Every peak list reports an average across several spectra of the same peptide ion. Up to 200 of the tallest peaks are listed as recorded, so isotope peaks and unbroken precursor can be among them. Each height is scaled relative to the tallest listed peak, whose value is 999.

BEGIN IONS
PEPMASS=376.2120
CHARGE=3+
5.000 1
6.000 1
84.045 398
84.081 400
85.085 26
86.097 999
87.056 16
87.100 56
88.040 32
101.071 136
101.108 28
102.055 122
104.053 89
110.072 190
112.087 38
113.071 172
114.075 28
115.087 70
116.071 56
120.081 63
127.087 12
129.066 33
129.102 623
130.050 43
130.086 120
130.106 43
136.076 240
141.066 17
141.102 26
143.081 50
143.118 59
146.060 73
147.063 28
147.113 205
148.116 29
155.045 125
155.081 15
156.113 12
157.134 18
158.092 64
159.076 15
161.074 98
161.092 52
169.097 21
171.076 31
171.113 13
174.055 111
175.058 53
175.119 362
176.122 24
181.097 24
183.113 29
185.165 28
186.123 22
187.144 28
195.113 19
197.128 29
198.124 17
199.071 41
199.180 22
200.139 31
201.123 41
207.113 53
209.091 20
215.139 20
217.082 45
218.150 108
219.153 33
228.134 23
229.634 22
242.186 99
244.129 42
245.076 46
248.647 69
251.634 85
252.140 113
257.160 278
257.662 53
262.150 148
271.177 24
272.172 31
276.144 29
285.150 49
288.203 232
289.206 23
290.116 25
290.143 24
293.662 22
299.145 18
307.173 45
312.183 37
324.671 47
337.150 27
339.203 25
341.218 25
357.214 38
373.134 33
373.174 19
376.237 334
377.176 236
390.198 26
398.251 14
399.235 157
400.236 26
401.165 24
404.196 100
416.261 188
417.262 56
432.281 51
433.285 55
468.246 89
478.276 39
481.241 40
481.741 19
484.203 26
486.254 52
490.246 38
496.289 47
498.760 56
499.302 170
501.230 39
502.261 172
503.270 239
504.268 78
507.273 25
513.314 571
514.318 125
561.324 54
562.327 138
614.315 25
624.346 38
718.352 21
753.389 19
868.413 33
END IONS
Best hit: LKN(+0.98)EQPQIR
Conf.: 99%
PTMs: deamidation on N3
Intensity explained: 45%
Protein: Intermembrane phospholipid transport system binding protein MlaC (mlaC, P0ADV7)
Location: 42-50
Protein's organism: Escherichia coli
Peak annotations: 84.045 (Imm-E-H2O), 84.081 (Imm-K-NH3), 85.085 (Imm-K-NH3 isotope), 86.097 (Imm-L/I), 87.100 (Imm-L/I isotope), 101.071 (Imm-Q), 101.108 (Imm-K), 102.055 (Imm-E), 112.087 (Imm-R-NH3), 158.092 (y1-NH3+), 175.119 (y1+), 176.122 (y1+ isotope), 242.186 (b2+), 248.647 (y4-NH3++), 257.160 (y4++), 257.662 (y4++ isotope), 271.177 (y2-NH3+), 288.203 (y2+), 289.206 (y2+ isotope), 299.145 (b5-NH3++), 339.203 (b3-H2O+), 357.214 (b3+), 373.134 (int N(+0.98)EQ), 373.174 (int KN(+0.98)E), 398.251 (y3-H2O+), 399.235 (y3-NH3+), 400.236 (y3-NH3+ isotope), 416.261 (y3+), 417.262 (y3+ isotope), 468.246 (b4-H2O+), 486.254 (b4+), 496.289 (y4-NH3+), 498.760 (y8-NH3++), 501.230 (int KN(+0.98)EQ), 507.273 (y8++), 513.314 (y4+), 514.318 (y4+ isotope), 614.315 (b5+), 624.346 (y5-NH3+), 753.389 (y6-NH3+), 868.413 (y7-NH3+)

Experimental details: Origin (species): Escherichia coli. MS2 fragmentation method: HCD.